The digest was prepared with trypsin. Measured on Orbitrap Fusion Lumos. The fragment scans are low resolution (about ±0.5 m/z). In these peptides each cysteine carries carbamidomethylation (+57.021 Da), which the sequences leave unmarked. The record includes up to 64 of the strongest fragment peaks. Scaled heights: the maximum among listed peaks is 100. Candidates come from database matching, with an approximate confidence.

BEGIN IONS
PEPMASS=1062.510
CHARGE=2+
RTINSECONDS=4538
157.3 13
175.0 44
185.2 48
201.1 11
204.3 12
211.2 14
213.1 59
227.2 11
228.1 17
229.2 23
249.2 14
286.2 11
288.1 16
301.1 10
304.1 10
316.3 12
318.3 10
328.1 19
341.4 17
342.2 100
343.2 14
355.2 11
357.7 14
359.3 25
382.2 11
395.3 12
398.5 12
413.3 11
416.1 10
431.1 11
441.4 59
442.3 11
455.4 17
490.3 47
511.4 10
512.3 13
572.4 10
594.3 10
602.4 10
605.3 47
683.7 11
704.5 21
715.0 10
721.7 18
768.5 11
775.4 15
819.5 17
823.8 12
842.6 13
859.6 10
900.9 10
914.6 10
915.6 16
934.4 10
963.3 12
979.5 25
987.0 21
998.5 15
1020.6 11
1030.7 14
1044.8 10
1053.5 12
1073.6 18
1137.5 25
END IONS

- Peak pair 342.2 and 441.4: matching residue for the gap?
  Between the peaks lies a gap of 99.2, matching valine (V), for which the residue mass is 99.1.

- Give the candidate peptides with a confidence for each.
  IVEVLGDNM[+15.9949]GTGM[+15.9949]AVDMALR [very high]

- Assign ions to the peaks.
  [(175.0, "y1"), (185.2, "a2"), (213.1, "b2"), (288.1, "y2"), (342.2, "b3"), (359.3, "y3"), (413.3, "a4"), (441.4, "b4"), (442.3, "b4 13C"), (490.3, "y4"), (605.3, "y5"), (704.5, "y6"), (775.4, "y7"), (842.6, "y16^2+"), (979.5, "y9"), (1053.5, "parent-H2O^2+"), (1137.5, "y11")]

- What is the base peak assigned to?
  m/z 342.2, ion b3, the first 3 residues (IVE), charge 1+.

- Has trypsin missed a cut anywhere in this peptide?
  Count: 0.

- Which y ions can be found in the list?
  y1, y2, y3, y4, y5, y6, y7, y9, y11 and y16.

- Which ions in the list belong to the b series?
  b2, b3 and b4.